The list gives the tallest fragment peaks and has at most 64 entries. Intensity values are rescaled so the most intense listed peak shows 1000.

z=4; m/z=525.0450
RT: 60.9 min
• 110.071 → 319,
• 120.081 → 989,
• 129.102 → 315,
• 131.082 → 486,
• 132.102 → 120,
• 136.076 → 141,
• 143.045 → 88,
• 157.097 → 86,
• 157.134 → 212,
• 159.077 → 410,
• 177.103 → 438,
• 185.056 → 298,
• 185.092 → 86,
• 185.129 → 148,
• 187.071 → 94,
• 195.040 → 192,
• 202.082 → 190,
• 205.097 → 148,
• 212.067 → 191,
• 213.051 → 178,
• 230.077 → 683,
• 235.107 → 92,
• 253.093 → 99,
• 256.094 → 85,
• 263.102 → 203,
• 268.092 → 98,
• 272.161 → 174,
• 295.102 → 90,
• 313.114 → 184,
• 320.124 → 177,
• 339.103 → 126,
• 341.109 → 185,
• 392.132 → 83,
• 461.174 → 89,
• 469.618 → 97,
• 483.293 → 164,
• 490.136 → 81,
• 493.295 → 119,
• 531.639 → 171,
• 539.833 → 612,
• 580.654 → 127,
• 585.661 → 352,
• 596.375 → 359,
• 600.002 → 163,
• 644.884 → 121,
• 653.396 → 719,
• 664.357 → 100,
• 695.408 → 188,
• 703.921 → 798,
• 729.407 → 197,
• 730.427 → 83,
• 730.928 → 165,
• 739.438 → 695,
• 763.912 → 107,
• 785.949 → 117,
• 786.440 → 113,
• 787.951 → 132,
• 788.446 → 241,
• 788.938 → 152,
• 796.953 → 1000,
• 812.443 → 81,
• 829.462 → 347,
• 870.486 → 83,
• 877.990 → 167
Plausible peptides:
1. SALAPSIYEHEDIKKGILL 0.90
Mods: none; Mass error: -0.4 ppm; Intensity explained: 18%; Observed mass: 2096.151 Da; Order taken from the database: S1-A2, Y8-L18
Explained peaks:
• 110.071 → 319 H immonium,
• 120.081 → 989 none,
• 129.102 → 315 none,
• 131.082 → 486 a2,
• 132.102 → 120 y1,
• 136.076 → 141 Y immonium,
• 143.045 → 88 none,
• 157.097 → 86 none,
• 157.134 → 212 none,
• 159.077 → 410 b2,
• 177.103 → 438 none,
• 185.056 → 298 none,
• 185.092 → 86 none,
• 185.129 → 148 none,
• 187.071 → 94 none,
• 195.040 → 192 none,
• 202.082 → 190 none,
• 205.097 → 148 none,
• 212.067 → 191 none,
• 213.051 → 178 none,
• 230.077 → 683 none,
• 235.107 → 92 none,
• 253.093 → 99 none,
• 256.094 → 85 none,
• 263.102 → 203 none,
• 268.092 → 98 none,
• 272.161 → 174 b3,
• 295.102 → 90 none,
• 313.114 → 184 none,
• 320.124 → 177 none,
• 339.103 → 126 none,
• 341.109 → 185 none,
• 392.132 → 83 none,
• 461.174 → 89 none,
• 469.618 → 97 none,
• 483.293 → 164 none,
• 490.136 → 81 none,
• 493.295 → 119 none,
• 531.639 → 171 none,
• 539.833 → 612 none,
• 580.654 → 127 none,
• 585.661 → 352 y15+++,
• 596.375 → 359 none,
• 600.002 → 163 none,
• 644.884 → 121 none,
• 653.396 → 719 none,
• 664.357 → 100 none,
• 695.408 → 188 none,
• 703.921 → 798 none,
• 729.407 → 197 y12++,
• 730.427 → 83 none,
• 730.928 → 165 none,
• 739.438 → 695 none,
• 763.912 → 107 none,
• 785.949 → 117 y13++,
• 786.440 → 113 none,
• 787.951 → 132 none,
• 788.446 → 241 none,
• 788.938 → 152 none,
• 796.953 → 1000 none,
• 812.443 → 81 none,
• 829.462 → 347 y14++,
• 870.486 → 83 none,
• 877.990 → 167 y15++

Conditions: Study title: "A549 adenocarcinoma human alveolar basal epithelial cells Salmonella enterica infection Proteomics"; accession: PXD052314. Species in the dataset: Escherichia coli and Homo sapiens. The study asks whether proteasome-derived peptides act as antimicrobial defense peptides and how proteasome composition changes during bacterial infection. A549 lung epithelial cells were infected with Salmonella enterica for 1 or 4 hours in triplicate and analysed by whole-cell shotgun proteomics, peptidomics of proteasome-derived peptides (MAPP) and proteasome pull-down proteomics. Conditions of this sample: strain: A549; material: cells. Proteolytic digestion was not part of the sample preparation. Fragmentation: HCD; instrument: Orbitrap Exploris 480.